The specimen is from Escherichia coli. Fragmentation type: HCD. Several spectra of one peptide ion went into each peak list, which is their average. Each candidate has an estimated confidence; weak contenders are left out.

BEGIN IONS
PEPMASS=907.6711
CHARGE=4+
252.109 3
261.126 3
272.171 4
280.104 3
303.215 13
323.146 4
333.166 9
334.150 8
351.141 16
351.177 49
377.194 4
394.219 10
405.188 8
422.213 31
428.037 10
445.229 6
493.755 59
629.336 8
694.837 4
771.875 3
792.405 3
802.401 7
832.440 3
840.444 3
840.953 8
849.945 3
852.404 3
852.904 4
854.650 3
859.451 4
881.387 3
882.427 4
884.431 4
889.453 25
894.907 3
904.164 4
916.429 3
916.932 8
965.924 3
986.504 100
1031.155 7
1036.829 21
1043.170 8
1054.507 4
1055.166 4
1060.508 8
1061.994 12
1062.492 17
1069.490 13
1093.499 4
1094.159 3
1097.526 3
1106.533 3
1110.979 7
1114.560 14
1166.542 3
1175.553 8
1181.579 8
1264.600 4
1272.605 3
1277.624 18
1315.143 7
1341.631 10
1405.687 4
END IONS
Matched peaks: y2 +PR 272.17, y6 629.34, y7 +Y 792.41, y8 +P 889.45, y8(2+) 445.23, y9 +P 986.50, y9(2+) 493.76, y10 +Q 1114.56, y11 +Y 1277.62, y12 +Q 1405.69, y13(2+) +H 771.88, y15(2+) +PQ 884.43, y28(3+) 1069.49, b3 +VNH 351.18, b4 +A 422.21, b23(3+) 881.39, y10-NH3 1097.53, y12-NH3(2+) 694.84, b3-H2O 333.17, b3-NH3 334.15, b4-NH3 405.19, a4 394.22, NH internal 252.11, PY internal 261.13, NHA internal 323.15, HAPA internal 377.19
Ranking: {"VNHAPANAQEH(+79.97)EAARPSPQHQYQPPYASAQPR": "90%"}
Elemental formula: C153H228N51O51P; Calculated monoisotopic mass: 3626.6553 Da; Explained intensity: 62%; Bonds covered: 12 of 31; Protein match: Cell division protein ZipA (zipA, P77173); Order not fixed by the main ion series: V1-H3, P5-S17, P18-Q19, A27-Q30, P31-R32